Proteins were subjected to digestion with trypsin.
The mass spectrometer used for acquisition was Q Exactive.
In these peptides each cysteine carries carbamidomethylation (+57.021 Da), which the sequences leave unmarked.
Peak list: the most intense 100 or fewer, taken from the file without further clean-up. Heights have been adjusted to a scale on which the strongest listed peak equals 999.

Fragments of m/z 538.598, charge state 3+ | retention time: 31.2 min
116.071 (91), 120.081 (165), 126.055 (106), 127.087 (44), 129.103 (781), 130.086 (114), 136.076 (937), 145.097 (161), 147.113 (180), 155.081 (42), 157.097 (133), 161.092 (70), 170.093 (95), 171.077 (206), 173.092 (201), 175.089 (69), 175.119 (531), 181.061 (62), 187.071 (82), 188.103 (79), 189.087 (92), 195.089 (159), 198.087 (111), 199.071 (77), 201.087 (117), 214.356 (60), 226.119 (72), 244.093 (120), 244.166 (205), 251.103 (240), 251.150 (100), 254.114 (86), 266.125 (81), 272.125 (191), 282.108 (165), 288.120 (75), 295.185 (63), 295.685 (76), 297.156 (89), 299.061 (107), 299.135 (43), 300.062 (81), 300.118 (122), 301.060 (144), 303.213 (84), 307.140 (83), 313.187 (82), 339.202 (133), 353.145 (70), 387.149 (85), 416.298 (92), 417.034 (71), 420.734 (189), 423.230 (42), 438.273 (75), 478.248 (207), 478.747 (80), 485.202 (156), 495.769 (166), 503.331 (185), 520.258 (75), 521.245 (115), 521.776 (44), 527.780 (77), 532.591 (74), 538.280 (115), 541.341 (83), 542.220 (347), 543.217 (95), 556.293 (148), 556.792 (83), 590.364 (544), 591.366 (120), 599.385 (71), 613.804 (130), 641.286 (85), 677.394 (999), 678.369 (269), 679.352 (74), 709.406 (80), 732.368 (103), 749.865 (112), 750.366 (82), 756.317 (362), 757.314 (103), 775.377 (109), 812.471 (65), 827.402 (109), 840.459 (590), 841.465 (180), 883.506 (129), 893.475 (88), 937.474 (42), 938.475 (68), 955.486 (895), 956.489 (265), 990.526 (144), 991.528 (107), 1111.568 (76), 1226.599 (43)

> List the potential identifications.
QSTADGVDYSSSLKR (confidence 99%)

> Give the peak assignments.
[(129.103, "internal GV-CO"), (136.076, "imm Y"), (145.097, "internal TA-CO"), (155.081, "internal TA-H2O"), (157.097, "internal GV"), (161.092, "internal ST-CO"), (171.077, "internal ST-H2O"), (173.092, "internal TA"), (175.119, "y1"), (187.071, "internal AD"), (188.103, "a2"), (189.087, "internal ST"), (198.087, "b2-H2O"), (199.071, "b2-NH3"), (244.093, "internal ADG"), (251.103, "internal YS"), (272.125, "internal DGV"), (288.120, "internal TAD"), (295.685, "y5++"), (299.135, "b3-H2O"), (300.118, "b3-NH3"), (303.213, "y2"), (339.202, "y6++"), (387.149, "internal DGVD"), (416.298, "y3"), (420.734, "y7++"), (478.248, "y8++"), (478.747, "y8++ isotope"), (485.202, "b5-H2O"), (503.331, "y4"), (527.780, "y9++"), (532.591, "parent-H2O+++"), (542.220, "b6-H2O"), (556.293, "y10++"), (556.792, "y10++ isotope"), (590.364, "y5"), (591.366, "y5 isotope"), (613.804, "y11++"), (641.286, "b7-H2O"), (677.394, "y6"), (756.317, "b8-H2O"), (757.314, "b8-H2O isotope"), (840.459, "y7"), (841.465, "y7 isotope"), (937.474, "y8-H2O"), (955.486, "y8"), (956.489, "y8 isotope"), (1111.568, "y10"), (1226.599, "y11")]